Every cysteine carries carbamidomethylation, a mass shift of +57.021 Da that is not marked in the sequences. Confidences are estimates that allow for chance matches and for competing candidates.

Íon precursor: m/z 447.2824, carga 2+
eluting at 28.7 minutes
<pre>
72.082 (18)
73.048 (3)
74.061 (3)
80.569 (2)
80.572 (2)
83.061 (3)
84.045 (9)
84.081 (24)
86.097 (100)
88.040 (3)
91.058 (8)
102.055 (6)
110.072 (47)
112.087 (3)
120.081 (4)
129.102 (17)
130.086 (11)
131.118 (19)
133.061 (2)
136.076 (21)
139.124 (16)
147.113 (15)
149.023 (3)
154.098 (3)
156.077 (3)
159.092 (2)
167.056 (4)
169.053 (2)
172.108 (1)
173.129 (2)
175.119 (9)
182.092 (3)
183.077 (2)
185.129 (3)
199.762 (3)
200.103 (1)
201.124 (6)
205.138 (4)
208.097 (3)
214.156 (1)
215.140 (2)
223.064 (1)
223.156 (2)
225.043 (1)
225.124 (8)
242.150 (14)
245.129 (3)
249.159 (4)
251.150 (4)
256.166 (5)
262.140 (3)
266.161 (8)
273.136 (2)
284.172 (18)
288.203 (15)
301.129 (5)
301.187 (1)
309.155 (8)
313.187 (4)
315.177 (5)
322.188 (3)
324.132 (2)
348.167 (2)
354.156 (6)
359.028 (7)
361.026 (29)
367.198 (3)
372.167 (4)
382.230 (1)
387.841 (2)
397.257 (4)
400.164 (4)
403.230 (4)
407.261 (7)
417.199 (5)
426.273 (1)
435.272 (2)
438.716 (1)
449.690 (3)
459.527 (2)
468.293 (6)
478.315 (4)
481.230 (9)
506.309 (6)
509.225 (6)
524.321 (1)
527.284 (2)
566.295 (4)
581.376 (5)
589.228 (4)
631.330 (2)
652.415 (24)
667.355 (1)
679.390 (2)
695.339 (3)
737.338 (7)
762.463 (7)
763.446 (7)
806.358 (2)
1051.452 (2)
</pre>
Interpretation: LQALALHK (almost certain)
Modifications: none | Molecular formula: C41H72N12O10 | Precursor mass error: +0.9 ppm | Explained intensity: 48% | Bonds covered: 6 of 7 | Neutral mass: 892.550 Da | Residues whose order the peaks leave open: L1-Q2
Marked peaks: Q-NH3 immonium at 84.045, K-NH3 immonium at 84.081, L/I immonium at 86.097, H immonium at 110.072, y1-H2O at 129.102, y1-NH3 at 130.086, y1 at 147.113, a2 at 214.156, b2-NH3 at 225.124, b2 at 242.150, internal ALA at 256.166, y2-H2O at 266.161, y2 at 284.172, b3 at 313.187, internal ALH at 322.188, y7-NH3 2+ at 382.230, y3 at 397.257, b4 at 426.273, internal LALH at 435.272, y4 at 468.293, y5 at 581.376, y6 at 652.415, y7-NH3 at 763.446

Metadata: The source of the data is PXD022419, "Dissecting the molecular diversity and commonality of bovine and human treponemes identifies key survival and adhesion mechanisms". Cleaved with trypsin. Instrument = Q Exactive.